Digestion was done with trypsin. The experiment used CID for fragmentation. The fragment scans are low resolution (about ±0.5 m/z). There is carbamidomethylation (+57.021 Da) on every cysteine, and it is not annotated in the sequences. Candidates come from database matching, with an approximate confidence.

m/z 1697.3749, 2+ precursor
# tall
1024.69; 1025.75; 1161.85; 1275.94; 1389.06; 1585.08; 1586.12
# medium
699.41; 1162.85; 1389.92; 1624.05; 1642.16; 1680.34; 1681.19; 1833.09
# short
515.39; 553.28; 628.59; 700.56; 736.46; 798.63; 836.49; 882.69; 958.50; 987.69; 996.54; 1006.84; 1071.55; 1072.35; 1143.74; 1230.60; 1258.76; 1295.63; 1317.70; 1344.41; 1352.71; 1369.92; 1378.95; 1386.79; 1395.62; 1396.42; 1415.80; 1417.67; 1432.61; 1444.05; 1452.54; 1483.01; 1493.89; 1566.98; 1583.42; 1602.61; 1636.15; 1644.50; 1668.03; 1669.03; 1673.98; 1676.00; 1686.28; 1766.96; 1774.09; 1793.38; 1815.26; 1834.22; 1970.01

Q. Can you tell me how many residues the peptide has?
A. Its length is 33 residues.

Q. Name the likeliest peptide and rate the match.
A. {"GATCTISNIGSAGGQWFTPVINHPEVAILGIGR": 0.98}

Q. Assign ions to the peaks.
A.
515.39: y5
628.59: y6
699.41: y7
798.63: y8
1024.69: y10
1161.85: y11
1275.94: y12
1389.06: y13
1585.08: y15
1686.28: y16
1833.09: y17
1295.63: y25²⁺
1352.71: y26²⁺
1452.54: y28²⁺
1006.84: y10-H2O
1143.74: y11-H2O
1258.76: y12-NH3
1566.98: y15-H2O
1668.03: y16-H2O
1815.26: y17-H2O
958.50: b10-NH3
1230.60: b14-NH3
1669.03: y32²⁺ or y16-NH3
700.56: y7+i
1025.75: y10+i
1162.85: y11+i
1389.92: y13+i
1586.12: y15+i
1834.22: y17+i

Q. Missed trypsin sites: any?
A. No.

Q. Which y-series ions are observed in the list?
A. y5, y6, y7, y8, y10, y11, y12, y13, y15, y16, y17, y25, y26 and y28.